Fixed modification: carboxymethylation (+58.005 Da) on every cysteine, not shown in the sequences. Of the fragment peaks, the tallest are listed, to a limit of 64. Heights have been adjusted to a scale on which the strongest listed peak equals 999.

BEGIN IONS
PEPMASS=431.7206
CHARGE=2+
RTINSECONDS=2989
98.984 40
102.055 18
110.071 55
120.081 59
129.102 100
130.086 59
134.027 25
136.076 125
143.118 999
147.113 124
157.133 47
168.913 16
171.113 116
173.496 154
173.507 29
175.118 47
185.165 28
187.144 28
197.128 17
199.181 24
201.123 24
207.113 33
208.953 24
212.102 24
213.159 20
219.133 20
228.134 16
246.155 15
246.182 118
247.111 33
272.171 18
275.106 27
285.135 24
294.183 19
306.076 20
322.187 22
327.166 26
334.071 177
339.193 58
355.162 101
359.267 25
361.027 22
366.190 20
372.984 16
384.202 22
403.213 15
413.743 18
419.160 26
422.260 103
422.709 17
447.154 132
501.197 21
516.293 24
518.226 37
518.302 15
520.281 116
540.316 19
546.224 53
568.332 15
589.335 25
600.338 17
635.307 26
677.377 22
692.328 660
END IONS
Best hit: GLGDCLVK
Conf.: 80%
Competing matches: GLGDCIVK (prob. 20%)
Precursor neutral mass: 861.427 Da
Peak annotations, assuming the first: 143.118 a2; 692.328 y6; 334.071 internal-GDC; 447.154 internal-LGDC; 147.113 y1; 246.182 y2; 171.113 b2; 520.281 y4; 129.102 y1-H2O; 130.086 y1-NH3; 247.111 internal-CL-CO; 185.165 internal-LV-CO; 275.106 internal-CL; 635.307 y5; 359.267 y3; 213.159 internal-LV; 228.134 b3; 403.213 y7^2

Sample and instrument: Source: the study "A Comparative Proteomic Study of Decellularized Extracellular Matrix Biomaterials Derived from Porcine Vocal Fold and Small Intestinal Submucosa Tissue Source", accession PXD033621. Material from Sus scrofa was analysed. Recorded for this sample: material: vocal fold; treatment: decellularized. Proteolysis: trypsin. What were the spectra measured on? Orbitrap Fusion.